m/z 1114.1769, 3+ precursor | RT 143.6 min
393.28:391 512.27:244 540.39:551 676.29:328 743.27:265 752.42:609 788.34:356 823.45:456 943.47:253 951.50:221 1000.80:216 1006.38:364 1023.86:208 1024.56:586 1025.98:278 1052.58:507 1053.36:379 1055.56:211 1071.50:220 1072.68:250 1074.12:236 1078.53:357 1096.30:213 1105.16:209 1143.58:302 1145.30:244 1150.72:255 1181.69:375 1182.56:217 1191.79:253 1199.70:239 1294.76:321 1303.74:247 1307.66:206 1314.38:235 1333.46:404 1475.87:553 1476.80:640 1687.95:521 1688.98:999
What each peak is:
676.29: y5+
743.27: b5+
788.34: b13++
823.45: y6+
951.50: y7+
1023.86: b17++
1052.58: y8+
1071.50: b8+ or y17++
1145.30: b19++
1181.69: y9+
1182.56: y9+ isotope
1199.70: b10+
1294.76: y10+
1333.46: b22++
Proposed peptides:
  [TMT6plex]-AN[Deamidated]MPVQAEAGDNFDLNELETQFDEQER	70%
  [TMT6plex]-ANMPVQ[Deamidated]AEAGDNFDLNELETQFDEQER	10%
Same sequence; the site is what is uncertain.

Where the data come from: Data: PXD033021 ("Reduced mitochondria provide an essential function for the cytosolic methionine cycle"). Sampled organism(s): Paratrimastix pyriformis. Experimental condition: material: cells; tmt channels: differential centrifugation subcellular fractions (LOPIT). The peptides come from proteins digested with trypsin. Peptides were fragmented with CID and the spectra were recorded on Orbitrap Fusion. MS2 resolution: low (0.5 m/z tolerance).